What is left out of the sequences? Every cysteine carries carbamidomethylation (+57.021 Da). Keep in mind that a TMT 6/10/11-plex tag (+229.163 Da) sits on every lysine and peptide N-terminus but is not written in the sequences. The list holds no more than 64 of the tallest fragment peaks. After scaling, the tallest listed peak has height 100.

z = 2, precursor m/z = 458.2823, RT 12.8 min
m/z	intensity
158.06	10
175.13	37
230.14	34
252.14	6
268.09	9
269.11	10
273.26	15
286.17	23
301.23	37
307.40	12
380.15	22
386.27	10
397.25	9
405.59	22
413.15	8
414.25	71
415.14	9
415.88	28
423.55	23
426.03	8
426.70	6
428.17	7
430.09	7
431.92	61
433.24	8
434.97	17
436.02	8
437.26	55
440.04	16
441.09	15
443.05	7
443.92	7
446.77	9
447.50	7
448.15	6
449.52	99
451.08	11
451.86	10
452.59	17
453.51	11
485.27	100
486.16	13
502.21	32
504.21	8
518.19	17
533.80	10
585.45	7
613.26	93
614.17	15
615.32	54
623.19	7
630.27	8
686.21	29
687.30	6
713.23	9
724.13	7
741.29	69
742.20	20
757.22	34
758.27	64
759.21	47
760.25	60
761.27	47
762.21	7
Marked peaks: y(1)+ +R = 175.13; y(5)+ = 502.21; y(6)+ +L = 615.32; b(1)+ +A = 301.23; b(2)+ +L = 414.25; b(3)+ +A = 485.27; b(4)+ +Q = 613.26; b(6)+ +AG = 741.29; y(1)-NH3+ = 158.06; a(1)+ = 273.26; a(2)+ = 386.27; prec-H2O++ = 449.52; b(2)+ isotope = 415.14; b(3)+ isotope = 486.16; b(4)+ isotope = 614.17; b(6)+ isotope = 742.20
Candidate: ALAQAGR (prob. 0.90)
Mods: only the fixed ones
Molecular formula: C36[13C]4H71N12[15N]O11
Share of listed intensity explained: 44%
Cleavages seen: 5 of 6
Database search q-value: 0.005
Protein: MAP kinase-interacting serine/threonine-protein kinase 1 (Mknk1, O08605)
Species: Mus musculus
Precursor neutral mass: 914.550 Da
Order not fixed by the main ion series: A5-G6

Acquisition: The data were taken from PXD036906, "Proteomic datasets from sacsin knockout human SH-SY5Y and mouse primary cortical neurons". Source species: Mus musculus. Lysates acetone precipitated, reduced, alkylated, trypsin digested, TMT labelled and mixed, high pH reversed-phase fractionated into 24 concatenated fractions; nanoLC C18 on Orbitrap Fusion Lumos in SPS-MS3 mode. Enzyme used for proteolysis: trypsin. The spectra were recorded with CID fragmentation. The fragment scans are low resolution (about ±0.5 m/z).